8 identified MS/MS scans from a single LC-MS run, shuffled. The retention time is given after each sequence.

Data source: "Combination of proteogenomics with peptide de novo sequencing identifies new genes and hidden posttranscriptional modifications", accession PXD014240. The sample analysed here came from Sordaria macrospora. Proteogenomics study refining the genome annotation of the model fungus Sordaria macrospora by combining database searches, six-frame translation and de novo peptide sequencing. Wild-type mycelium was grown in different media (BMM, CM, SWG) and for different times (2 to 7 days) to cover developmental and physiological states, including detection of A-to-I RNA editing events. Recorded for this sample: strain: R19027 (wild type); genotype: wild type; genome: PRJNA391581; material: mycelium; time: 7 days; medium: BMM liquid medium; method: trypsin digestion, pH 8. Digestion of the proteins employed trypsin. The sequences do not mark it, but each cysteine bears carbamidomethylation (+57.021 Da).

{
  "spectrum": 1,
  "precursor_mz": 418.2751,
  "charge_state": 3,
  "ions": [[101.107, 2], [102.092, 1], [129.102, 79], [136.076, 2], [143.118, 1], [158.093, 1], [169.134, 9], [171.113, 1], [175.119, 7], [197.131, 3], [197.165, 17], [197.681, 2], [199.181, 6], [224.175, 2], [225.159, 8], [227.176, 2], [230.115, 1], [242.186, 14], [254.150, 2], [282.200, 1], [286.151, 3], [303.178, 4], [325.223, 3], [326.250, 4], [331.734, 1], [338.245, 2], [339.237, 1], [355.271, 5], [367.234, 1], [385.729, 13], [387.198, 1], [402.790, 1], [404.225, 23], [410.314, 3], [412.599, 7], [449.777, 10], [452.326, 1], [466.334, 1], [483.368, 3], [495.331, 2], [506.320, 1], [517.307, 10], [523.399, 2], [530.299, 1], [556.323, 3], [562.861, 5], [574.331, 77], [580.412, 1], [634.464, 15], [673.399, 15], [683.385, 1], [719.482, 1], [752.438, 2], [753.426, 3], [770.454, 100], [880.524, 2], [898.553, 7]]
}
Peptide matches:
- KILKPVGLTQR	99%
Ion assignments: a1 101.107 | int GL-CO 143.118 | y1-NH3 158.093 | b3-H2O^2+ 169.134 | int GL 171.113 | y1 175.119 | int IL-CO 199.181 | b2-H2O 224.175 | b2-NH3 225.159 | int IL 227.176 | int TQ 230.115 | b2 242.186 | int PVG 254.150 | b5-NH3^2+ 282.200 | y2-NH3 286.151 | y2 303.178 | int KPV 325.223 | b6-NH3^2+ 331.734 | b3-NH3 338.245 | int LKP 339.237 | b3 355.271 | int PVGL 367.234 | y7^2+ 385.729 | y3-NH3 387.198 | y3 404.225 | precursor-NH3^3+ 412.599 | y8^2+ 449.777 | int ILKP 452.326 | b4-NH3 466.334 | b4 483.368 | y9^2+ 506.320 | y4 517.307 | y5-H2O 556.323 | y10^2+ 562.861 | y5 574.331 | b5 580.412 | y6 673.399 | b7-NH3 719.482 | y7-H2O 752.438 | y7-NH3 753.426 | y7 770.454 | y8 898.553
RT: 13.6 min

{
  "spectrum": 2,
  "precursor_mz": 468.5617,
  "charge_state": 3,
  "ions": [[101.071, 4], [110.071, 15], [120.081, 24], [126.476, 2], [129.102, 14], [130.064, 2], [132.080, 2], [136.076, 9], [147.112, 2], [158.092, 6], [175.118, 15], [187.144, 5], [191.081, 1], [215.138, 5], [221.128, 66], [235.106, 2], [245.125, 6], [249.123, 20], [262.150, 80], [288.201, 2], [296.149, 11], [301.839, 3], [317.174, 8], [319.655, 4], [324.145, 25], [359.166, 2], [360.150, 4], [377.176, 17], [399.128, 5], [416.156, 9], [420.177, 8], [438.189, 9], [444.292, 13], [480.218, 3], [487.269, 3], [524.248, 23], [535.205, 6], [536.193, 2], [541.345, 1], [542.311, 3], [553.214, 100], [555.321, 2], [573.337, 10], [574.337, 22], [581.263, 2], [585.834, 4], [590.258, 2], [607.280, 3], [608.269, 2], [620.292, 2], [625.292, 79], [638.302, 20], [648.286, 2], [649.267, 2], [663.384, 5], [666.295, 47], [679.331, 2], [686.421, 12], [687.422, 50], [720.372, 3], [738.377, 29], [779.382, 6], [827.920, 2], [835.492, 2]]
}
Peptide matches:
- HWNDIITFDSR	99%
Ion assignments: imm(H) 110.071 | imm(F) 120.081 | y1-NH3 158.092 | y1 175.118 | int IT-CO 187.144 | int IT 215.138 | int TF-CO 221.128 | y2-NH3 245.125 | int TF 249.123 | y2 262.150 | a2 296.149 | b2 324.145 | y3-H2O 359.166 | y3-NH3 360.150 | y3 377.176 | int WND 416.156 | b3-H2O 420.177 | b3 438.189 | y4 524.248 | b4-H2O 535.205 | b4-NH3 536.193 | b4 553.214 | y5-H2O 607.280 | y5-NH3 608.269 | y5 625.292 | a5 638.302 | b5-H2O 648.286 | b5-NH3 649.267 | b5 666.295 | y6-H2O 720.372 | y6 738.377 | b6 779.382
RT: 54.6 min

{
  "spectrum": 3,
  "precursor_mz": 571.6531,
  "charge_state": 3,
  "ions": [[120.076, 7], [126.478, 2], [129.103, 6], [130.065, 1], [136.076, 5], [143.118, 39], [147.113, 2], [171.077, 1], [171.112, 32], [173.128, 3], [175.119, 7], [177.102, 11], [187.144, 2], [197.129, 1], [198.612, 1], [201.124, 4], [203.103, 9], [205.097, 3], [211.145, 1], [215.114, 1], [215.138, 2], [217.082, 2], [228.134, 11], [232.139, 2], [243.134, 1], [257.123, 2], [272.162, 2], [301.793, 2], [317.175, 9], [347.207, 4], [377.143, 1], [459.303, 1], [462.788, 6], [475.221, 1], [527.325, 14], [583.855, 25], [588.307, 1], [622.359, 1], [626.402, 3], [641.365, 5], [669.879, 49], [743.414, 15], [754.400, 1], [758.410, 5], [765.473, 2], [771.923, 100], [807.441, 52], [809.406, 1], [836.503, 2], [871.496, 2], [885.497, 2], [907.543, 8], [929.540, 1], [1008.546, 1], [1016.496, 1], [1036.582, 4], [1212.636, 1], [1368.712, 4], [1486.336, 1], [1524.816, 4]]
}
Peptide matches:
- VAGFGDLEAARVPVVGR	99%
Ion assignments: a2 143.118 | b2 171.112 | y1 175.119 | int GF-CO 177.102 | int VP 197.129 | int GF 205.097 | y2-NH3 215.114 | int LE-CO 215.138 | b3 228.134 | y2 232.139 | int LE 243.134 | int GFGD 377.143 | y9^2+ 462.788 | y5 527.325 | y11^2+ 583.855 | y6 626.402 | y12^2+ 641.365 | y13^2+ 669.879 | y14^2+ 743.414 | y7-NH3 765.473 | y15^2+ 771.923 | y16^2+ 807.441 | y8-NH3 836.503 | y9-NH3 907.543 | y10-NH3 1036.582 | y15-H2O 1524.816
RT: 58.6 min

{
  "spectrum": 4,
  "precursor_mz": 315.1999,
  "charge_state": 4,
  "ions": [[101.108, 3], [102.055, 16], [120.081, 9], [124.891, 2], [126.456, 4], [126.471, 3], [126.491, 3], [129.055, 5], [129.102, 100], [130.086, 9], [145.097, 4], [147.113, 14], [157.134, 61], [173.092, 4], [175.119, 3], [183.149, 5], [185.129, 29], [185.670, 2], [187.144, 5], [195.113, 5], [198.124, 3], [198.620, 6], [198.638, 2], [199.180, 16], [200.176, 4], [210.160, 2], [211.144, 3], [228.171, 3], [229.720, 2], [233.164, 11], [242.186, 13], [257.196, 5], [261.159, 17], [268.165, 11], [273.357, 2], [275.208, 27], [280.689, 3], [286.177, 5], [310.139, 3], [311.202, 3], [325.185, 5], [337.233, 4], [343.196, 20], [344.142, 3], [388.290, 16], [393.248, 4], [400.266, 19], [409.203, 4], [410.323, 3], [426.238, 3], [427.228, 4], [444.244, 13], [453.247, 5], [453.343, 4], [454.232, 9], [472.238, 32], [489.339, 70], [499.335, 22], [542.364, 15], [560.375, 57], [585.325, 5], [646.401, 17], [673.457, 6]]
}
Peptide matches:
- KVDELLATLKK	99%
Ion assignments: a1 101.108 | imm(E) 102.055 | y1-H2O 129.102 | y1-NH3 130.086 | int AT-CO 145.097 | y1 147.113 | int LA-CO 157.134 | int AT 173.092 | int LA 185.129 | a2 200.176 | b2-H2O 210.160 | b2-NH3 211.144 | b2 228.171 | int LK 242.186 | y2-H2O 257.196 | int LAT-H2O 268.165 | y2 275.208 | y5^2+ 280.689 | int LAT 286.177 | b3-H2O 325.185 | y6^2+ 337.233 | b3 343.196 | int VDE 344.142 | y3 388.290 | a4 444.244 | b4-H2O 454.232 | b4 472.238 | y4 489.339 | y5-H2O 542.364 | y5 560.375 | b5 585.325 | y6 673.457
RT: 32.2 min

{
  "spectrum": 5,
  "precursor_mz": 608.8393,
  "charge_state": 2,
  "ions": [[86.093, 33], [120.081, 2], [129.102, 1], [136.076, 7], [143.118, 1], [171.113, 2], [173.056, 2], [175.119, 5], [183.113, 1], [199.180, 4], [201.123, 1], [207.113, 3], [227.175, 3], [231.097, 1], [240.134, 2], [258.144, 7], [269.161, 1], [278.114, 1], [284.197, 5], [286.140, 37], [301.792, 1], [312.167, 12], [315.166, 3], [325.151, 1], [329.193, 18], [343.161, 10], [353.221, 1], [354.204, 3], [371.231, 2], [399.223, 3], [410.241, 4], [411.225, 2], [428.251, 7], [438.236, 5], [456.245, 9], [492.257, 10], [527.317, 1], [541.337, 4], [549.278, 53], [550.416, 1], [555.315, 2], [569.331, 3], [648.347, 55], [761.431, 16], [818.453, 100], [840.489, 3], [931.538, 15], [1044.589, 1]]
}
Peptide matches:
- GDIIGIVGYPGR	99%
Ion assignments: imm(Y) 136.076 | int IG-CO 143.118 | int IG 171.113 | b2 173.056 | y1 175.119 | int II-CO 199.180 | int II 227.175 | a3 258.144 | int IIG 284.197 | b3 286.140 | y3-NH3 312.167 | y3 329.193 | a4 371.231 | b4 399.223 | a5 428.251 | b5-H2O 438.236 | b5 456.245 | y4 492.257 | a6 541.337 | y5 549.278 | b6 569.331 | y6 648.347 | y7 761.431 | y8 818.453 | y9 931.538
RT: 60.4 min

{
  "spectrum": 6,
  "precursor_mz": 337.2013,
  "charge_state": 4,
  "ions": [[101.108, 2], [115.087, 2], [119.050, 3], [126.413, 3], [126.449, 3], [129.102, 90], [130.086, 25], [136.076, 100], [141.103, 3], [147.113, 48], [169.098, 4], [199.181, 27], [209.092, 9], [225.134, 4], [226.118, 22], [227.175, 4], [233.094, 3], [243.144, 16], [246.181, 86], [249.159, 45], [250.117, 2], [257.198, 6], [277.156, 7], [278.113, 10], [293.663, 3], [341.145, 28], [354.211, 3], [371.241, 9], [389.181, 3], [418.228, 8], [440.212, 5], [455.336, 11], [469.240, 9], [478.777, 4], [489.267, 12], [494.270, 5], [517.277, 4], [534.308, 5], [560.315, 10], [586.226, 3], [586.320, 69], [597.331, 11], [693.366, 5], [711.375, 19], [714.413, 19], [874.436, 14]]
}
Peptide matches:
- LLYNKKPAGDVK	99%
Ion assignments: imm(K) 101.108 | y1-H2O 129.102 | y1-NH3 130.086 | imm(Y) 136.076 | int PA-CO 141.103 | y1 147.113 | int PA 169.098 | a2 199.181 | int PAG 226.118 | b2 227.175 | int NK 243.144 | y2 246.181 | int LY-CO 249.159 | int YN-CO 250.117 | int KK 257.198 | int LY 277.156 | int YN 278.113 | y6^2+ 293.663 | int PAGD 341.145 | int KPAG 354.211 | int NKK 371.241 | y4 418.228 | int PAGDV 440.212 | y9^2+ 478.777 | y5 489.267 | y10^2+ 560.315 | y6 586.320 | y7 714.413
RT: 7.5 min

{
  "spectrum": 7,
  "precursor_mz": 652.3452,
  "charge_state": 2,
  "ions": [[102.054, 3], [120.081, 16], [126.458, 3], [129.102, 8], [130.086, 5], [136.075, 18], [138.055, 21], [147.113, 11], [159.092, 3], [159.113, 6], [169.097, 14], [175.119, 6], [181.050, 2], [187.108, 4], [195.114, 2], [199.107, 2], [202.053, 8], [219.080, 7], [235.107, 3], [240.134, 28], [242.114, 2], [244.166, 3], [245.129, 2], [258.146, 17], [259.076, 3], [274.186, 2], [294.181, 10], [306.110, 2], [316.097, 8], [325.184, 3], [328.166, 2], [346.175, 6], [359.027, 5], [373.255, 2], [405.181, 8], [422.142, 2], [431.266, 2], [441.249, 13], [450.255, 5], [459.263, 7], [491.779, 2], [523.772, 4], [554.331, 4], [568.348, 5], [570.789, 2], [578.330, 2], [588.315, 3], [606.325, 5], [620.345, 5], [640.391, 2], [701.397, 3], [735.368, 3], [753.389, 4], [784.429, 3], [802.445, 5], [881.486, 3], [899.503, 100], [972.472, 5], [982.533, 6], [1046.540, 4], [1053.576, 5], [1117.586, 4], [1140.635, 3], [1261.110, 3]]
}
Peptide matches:
- VSAM[Oxidation]PTFLFFK	90%
Ion assignments: imm(F) 120.081 | y1-H2O 129.102 | y1-NH3 130.086 | y1 147.113 | a2 159.113 | b2-H2O 169.097 | b2 187.108 | int PT 199.107 | int AM[Oxidation] 219.080 | b3-H2O 240.134 | b3 258.146 | y2 294.181 | int SAM[Oxidation] 306.110 | int PTF-H2O 328.166 | int PTF 346.175 | b4 405.181 | y3 441.249 | y7^2+ 450.255 | int PTFL 459.263 | y8^2+ 523.772 | y4 554.331 | int PTFLF 606.325 | precursor-CH4SO^2+ 620.345 | y5 701.397 | y6-H2O 784.429 | y6 802.445 | y7-H2O 881.486 | y7 899.503 | y8-CH4SO 982.533 | y8 1046.540 | y9-CH4SO 1053.576 | y9 1117.586
RT: 76.5 min

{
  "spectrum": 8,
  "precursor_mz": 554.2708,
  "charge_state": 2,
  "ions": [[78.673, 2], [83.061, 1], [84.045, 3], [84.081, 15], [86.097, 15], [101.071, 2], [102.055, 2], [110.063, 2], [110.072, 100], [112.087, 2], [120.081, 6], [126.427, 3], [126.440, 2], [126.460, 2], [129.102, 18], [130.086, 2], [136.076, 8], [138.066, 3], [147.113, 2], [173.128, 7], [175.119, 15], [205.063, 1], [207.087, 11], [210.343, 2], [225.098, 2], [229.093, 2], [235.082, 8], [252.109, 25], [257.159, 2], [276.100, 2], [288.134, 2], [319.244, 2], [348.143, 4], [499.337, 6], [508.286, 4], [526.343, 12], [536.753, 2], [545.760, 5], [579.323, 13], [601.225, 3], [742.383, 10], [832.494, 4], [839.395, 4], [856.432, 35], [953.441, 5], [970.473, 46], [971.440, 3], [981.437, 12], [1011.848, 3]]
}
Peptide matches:
- HNNYASFVR	99%
Ion assignments: imm(H) 110.072 | imm(R-NH3) 112.087 | imm(F) 120.081 | imm(Y) 136.076 | y1 175.119 | int NN 229.093 | b2-NH3 235.082 | b2 252.109 | y2-NH3 257.159 | b3-H2O 348.143 | y4 508.286 | precursor-NH3^2+ 545.760 | y5 579.323 | y6 742.383 | y7-NH3 839.395 | y7 856.432 | y8-NH3 953.441 | y8 970.473
RT: 15.9 min